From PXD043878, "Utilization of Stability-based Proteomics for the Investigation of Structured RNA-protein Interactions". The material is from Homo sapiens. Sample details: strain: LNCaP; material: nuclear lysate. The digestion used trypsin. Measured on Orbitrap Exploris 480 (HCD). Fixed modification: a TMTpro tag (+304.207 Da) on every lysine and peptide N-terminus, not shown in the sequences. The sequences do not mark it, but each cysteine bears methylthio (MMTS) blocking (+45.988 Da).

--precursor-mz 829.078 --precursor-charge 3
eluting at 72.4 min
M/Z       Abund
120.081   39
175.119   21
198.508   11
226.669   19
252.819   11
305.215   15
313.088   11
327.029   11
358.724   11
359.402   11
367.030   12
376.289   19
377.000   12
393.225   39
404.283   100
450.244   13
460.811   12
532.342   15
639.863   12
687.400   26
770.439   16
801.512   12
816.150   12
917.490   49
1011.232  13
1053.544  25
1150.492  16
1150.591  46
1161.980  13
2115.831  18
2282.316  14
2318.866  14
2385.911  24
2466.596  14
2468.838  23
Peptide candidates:
1. VPADTEVVCAPPTAYIDFAR	0.90
Modified residues: only the fixed ones; Calculated mass: 2484.2354 Da; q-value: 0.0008
Peak annotations: 120.081 is immonium F, 175.119 is y1, 305.215 is tag ion, 376.289 is a1, 393.225 is y3, 404.283 is b1, 687.400 is b4, 770.439 is b5-H2O, 917.490 is b6, 1053.544 is y9, 1150.591 is y10